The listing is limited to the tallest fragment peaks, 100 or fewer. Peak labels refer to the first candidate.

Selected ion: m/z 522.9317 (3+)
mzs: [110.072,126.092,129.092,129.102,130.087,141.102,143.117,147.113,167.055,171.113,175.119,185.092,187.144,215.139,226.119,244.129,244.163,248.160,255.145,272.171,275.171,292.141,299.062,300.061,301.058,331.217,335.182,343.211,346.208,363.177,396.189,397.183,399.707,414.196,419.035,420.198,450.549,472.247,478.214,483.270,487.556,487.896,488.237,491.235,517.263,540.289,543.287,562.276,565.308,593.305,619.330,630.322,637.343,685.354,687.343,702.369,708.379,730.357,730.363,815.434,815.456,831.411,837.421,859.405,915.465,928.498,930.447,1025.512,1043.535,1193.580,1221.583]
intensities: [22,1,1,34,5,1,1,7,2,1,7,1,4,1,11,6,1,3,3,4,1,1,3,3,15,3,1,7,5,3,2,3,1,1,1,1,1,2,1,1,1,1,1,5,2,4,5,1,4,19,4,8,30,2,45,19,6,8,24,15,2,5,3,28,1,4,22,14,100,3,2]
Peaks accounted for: y1 = 147.113, y3 = 275.171, y4 = 346.208, y5 = 483.270, y6 = 540.289, y7 = 637.343, y8 = 708.379, y9 = 837.421, b3 = 397.183, b5 = 593.305, b6 = 730.363, b7 = 859.405, b8 = 930.447, b11 = 1221.583, y1-18 = 129.102, y1-17 = 130.087, a5 = 565.308, a6 = 702.369, a7 = 831.411, a11 = 1193.580, APG internal = 226.119, PGH internal = 292.141, APGH internal = 363.177, PGHAG internal = 420.198, PGHAGA internal = 491.235, imm. H = 110.072
Call: (pyro)-QERPVHEAPGHAGAK
Estimated confidence: 99%
Mods: cyclisation to pyroglutamate on the N-terminus | Calculated monoisotopic mass: 1565.7699 Da | Precursor error: +2.2 ppm | Bond coverage: 10 of 14 | Measured neutral mass: 1565.773 Da | Order taken from the database: Q1-R3, P4-V5, G13-A14

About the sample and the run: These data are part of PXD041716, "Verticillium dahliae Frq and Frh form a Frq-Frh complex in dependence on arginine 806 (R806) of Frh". Species of origin: Verticillium dahliae JR2. Conditions of this sample: strain: JR2; material: mycelium; medium: simulated xylem medium; time: 2 days; extract: GFP pull-down eluate. Digestion was done with trypsin. Note that the instrument was Q Exactive HF. Processing: isotope clusters collapsed and converted to charge 1; other peaks left as measured.